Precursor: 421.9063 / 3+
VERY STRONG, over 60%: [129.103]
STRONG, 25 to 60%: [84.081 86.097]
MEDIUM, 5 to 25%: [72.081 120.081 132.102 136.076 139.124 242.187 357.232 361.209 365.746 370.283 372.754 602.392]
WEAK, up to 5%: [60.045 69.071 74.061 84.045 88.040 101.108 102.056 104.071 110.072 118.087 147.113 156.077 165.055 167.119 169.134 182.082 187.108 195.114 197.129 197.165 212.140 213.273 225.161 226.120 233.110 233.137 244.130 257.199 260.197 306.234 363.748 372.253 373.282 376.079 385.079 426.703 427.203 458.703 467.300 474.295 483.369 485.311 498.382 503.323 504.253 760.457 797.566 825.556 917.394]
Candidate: KM[+15.9949]IDSGDKLKL (0.98)
Modifications: oxidation on M2
Chemical formula: C54H98N14O18S
Theoretical neutral mass: 1262.6904 Da
Matched intensity: 34%
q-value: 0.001
Taxon: Homo sapiens
Fragment matches: 86.10 (imm L/I); 84.08 (imm K-NH3); 242.19 (y2-H2O); 132.10 (y1); 760.46 (y7); 60.05 (imm S); 260.20 (y2); 483.37 (y4-H2O); 101.11 (a1); 212.14 (b2-CH4SO); 88.04 (imm D); 195.11 (b3 2+); 504.25 (b4); 373.28 (y3)

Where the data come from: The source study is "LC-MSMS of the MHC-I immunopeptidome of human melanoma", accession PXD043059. The sample analysed here came from Homo sapiens. Conditions of this sample: extract: MHC class I immunoprecipitated peptides. The workflow contained no protease digestion step. The instrument was orbitrap.